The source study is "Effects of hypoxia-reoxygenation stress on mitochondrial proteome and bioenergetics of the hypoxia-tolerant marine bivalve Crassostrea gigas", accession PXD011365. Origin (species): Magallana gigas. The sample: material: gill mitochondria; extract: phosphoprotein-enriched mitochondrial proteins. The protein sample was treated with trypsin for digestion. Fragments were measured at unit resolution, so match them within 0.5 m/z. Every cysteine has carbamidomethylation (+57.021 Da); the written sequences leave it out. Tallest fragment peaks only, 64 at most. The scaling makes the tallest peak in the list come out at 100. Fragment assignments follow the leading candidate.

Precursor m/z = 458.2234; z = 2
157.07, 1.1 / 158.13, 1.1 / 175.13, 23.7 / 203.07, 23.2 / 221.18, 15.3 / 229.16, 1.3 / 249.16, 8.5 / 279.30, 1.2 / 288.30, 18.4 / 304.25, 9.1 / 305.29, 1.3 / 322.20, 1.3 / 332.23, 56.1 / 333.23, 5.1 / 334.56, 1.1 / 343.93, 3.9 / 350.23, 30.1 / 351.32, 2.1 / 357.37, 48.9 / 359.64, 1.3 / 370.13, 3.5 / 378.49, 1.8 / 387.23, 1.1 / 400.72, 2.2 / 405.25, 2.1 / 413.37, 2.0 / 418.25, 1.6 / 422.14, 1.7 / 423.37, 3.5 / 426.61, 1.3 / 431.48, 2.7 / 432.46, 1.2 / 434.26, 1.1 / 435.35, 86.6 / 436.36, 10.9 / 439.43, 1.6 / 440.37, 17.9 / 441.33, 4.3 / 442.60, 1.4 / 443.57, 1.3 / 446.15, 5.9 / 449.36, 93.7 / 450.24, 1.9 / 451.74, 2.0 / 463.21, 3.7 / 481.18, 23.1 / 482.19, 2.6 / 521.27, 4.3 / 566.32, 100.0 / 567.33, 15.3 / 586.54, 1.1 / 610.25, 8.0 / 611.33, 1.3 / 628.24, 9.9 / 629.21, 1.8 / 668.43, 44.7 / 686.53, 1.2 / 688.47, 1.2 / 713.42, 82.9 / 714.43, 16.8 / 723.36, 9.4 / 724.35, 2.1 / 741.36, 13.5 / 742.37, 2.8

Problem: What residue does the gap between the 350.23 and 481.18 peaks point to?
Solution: The observed gap, 130.95, agrees with the residue mass of methionine (M), 131.04.

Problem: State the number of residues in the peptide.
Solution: 7 residues long.

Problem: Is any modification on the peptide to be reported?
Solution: No.

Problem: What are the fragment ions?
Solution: 175.13 y1 or a2, 203.07 b2, 288.30 y2, 332.23 b3-H2O, 350.23 b3, 351.32 b3+i, 357.37 y5²⁺, 400.72 y6²⁺, 435.35 y3, 436.36 y3+i, 449.36 p-H2O²⁺, 463.21 b4-H2O, 481.18 b4, 482.19 b4+i, 566.32 y4, 567.33 y4+i, 610.25 b5-H2O, 611.33 b5-H2O+i, 628.24 b5, 629.21 b5+i, 713.42 y5, 714.43 y5+i, 723.36 b6-H2O, 741.36 b6, 742.37 b6+i

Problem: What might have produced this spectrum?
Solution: DSFMFIR
Estimated confidence: almost certain, 99%
Not ruled out: none

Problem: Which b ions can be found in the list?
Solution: b2, b3, b4, b5 and b6.

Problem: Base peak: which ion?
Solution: m/z 566.32 corresponds to y4, i.e. the last 4 residues (MFIR), charge 1+.

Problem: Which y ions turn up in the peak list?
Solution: y2, y3, y4, y5 and y6.

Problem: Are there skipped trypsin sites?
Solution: Count: 0.